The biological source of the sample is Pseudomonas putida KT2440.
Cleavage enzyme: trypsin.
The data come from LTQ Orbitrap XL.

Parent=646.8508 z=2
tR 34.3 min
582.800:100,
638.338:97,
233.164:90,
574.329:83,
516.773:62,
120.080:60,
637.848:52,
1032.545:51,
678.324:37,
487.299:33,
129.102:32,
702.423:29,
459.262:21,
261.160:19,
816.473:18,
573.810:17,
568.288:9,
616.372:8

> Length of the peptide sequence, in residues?
A total of 11 residues.

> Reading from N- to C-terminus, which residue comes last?
Lysine (K).

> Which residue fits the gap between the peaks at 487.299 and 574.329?
For a gap of 87.030, the match is serine (S), with residue mass 87.032.

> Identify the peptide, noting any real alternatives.
FLDTNKSPSRK
Match confidence: high, 99%

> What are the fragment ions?
| m/z | ion |
|---|---|
| 120.08 | Imm-F |
| 129.10 | y1-H2O |
| 233.16 | a2 |
| 261.16 | b2 |
| 459.26 | y8 2+ |
| 487.30 | y4 |
| 516.77 | y9 2+ |
| 573.81 | b10 2+ |
| 574.33 | y5 |
| 637.85 | precursor-H2O 2+ |
| 638.34 | precursor-NH3 2+ |
| 702.42 | y6 |
| 816.47 | y7 |
| 1032.55 | y9 |

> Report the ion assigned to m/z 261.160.
m/z 261.160 is identified as b2, representing the first 2 residues (FL), charge 1+.

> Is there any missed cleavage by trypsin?
2 found, after K6 and R10.